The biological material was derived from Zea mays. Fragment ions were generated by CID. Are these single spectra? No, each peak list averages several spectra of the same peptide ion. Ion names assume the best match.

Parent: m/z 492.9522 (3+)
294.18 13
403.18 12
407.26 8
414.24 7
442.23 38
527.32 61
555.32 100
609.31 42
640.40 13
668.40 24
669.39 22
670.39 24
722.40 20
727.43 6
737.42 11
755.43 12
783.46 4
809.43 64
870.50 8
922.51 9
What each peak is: y2 294.18, y3 407.26, y5 609.31, y6 722.40, y7 809.43, y8 922.51, b4 442.23, b5 555.32, b6 668.40, b7 755.43, b7-H2O 737.42, a4 414.24, a5 527.32, a6 640.40, a7 727.43, int SLSD 403.18
Plausible peptides:
- RVEGIISLSDIFK 99%
Modifications: none
Elemental formula: C67H113N17O20
Calculated mass: 1475.8348 Da